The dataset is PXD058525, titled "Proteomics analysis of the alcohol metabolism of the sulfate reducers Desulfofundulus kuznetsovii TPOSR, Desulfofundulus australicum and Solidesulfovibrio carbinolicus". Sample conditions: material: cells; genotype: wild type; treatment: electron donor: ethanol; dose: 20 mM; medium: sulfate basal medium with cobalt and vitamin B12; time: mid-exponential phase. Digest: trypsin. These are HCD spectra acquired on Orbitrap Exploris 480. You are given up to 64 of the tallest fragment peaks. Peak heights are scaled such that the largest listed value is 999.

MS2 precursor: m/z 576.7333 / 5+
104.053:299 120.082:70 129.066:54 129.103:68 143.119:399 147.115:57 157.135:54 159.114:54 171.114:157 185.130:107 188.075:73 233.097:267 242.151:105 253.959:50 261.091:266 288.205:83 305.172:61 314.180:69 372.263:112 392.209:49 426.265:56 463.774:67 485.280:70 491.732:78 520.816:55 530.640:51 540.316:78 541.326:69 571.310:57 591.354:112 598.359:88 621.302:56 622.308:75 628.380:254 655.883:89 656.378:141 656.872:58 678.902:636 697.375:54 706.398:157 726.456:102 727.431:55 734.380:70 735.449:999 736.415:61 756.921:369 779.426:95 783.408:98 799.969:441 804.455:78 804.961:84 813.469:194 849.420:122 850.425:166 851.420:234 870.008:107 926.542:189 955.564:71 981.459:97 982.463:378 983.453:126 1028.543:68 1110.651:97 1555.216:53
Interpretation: IALQNSSSVAGLLLTTEAAIAEKPEPKK
Reliability: secure
Modified residues: none
Molecular formula: C127H219N33O42
Precursor error: +9.9 ppm
Share of listed intensity explained: 28%
Bonds covered: 16 of 27
Observed mass: 2878.630 Da
Identified fragments:
147.115  y1+
372.263  y3+
598.359  y5+
726.456  y6+
926.542  y8+
463.774  y8++
1110.651  y10+
591.354  y11++
655.883  y12++
706.398  y13++
756.921  y14++
813.469  y15++
870.008  y16++
185.130  b2+
426.265  b4+
540.316  b5+
1028.543  b11+
129.103  y1-H2O+
242.151  y4-H2O++
804.455  y15-H2O++
804.961  y15-NH3++
783.408  b8-H2O+
157.135  a2+